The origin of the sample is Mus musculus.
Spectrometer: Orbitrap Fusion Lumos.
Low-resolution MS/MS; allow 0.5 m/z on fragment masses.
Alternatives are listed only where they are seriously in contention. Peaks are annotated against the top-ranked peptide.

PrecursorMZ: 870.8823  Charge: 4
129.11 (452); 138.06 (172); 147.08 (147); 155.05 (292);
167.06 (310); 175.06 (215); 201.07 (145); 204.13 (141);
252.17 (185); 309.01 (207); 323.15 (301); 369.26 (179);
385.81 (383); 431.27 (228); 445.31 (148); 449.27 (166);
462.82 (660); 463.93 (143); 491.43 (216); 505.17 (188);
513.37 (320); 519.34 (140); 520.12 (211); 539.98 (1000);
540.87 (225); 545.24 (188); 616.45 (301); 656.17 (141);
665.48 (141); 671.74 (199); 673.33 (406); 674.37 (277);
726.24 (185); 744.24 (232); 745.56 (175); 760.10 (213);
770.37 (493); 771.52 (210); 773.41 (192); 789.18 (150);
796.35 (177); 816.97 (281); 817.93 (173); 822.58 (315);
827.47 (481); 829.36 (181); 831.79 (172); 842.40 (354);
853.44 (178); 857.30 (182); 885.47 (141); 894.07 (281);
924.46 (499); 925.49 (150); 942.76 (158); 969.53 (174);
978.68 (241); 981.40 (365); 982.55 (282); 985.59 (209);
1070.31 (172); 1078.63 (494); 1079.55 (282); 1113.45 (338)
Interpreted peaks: {"175.06": "y1 or a2", "385.81": "y8²⁺", "449.27": "b4", "462.82": "y10²⁺", "491.43": "y11²⁺", "519.34": "y5", "520.12": "b5", "539.98": "y12²⁺", "616.45": "y6", "673.33": "y7", "726.24": "b7-H2O", "744.24": "b7", "760.10": "b15²⁺", "770.37": "y8", "771.52": "y8 isotope", "816.97": "b16²⁺", "827.47": "y9", "829.36": "a8", "857.30": "b8", "894.07": "b18²⁺", "924.46": "y10", "925.49": "y10 isotope", "942.76": "b19²⁺", "981.40": "y11", "982.55": "y11 isotope", "1078.63": "y12", "1079.55": "y12 isotope", "1113.45": "b10"}
Plausible peptides:
- DSDMASHIQQPGGHGNPGPAPSPS(ph)PGPGPGPGASER, probability 0.60
- DSDMASHIQQPGGHGNPGPAPS(ph)PSPGPGPGPGASER, probability 0.35
Protein match: Asc-type amino acid transporter 1 (Slc7a10, P63115)
Location: 4-39
Protein's organism: Mus musculus